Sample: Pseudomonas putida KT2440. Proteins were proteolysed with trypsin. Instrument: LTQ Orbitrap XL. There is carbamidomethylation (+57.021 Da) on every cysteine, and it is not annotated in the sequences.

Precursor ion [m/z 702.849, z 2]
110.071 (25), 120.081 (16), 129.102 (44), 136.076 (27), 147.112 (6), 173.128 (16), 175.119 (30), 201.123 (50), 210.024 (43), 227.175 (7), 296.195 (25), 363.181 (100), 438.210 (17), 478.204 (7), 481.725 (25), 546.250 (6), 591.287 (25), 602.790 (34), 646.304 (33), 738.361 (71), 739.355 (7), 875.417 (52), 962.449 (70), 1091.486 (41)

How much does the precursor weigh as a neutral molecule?
(m/z − 1.00728) × 2 = 1403.683 Da.

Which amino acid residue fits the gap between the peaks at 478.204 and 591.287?
The gap comes to 113.083. The residue that fits is leucine or isoleucine (L/I), residue mass 113.084.

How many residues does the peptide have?
Peptide length = 12 residues.

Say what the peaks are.
y1 = 175.119 | y3 = 363.181 | y4 = 478.204 | y5 = 591.287 | y6 = 738.361 | y7 = 875.417 | y7²⁺ = 438.210 | y8 = 962.449 | y8²⁺ = 481.725 | y9 = 1091.486 | y9²⁺ = 546.250 | y10²⁺ = 602.790 | y11²⁺ = 646.304 | b2 = 201.123 | b3-H2O = 296.195 | a2 = 173.128 | Imm-H = 110.071 | Imm-F = 120.081

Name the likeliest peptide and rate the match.
LSIESHFIDGMR - near certain, 99%

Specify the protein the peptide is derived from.
Acetylglutamate kinase (argB, P59300), residues 79 to 90.

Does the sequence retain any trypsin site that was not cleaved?
No site was missed.

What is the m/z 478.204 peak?
mz=478.204; ion=y4; description=the last 4 residues (DGMR), charge 1+

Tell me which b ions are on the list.
b2.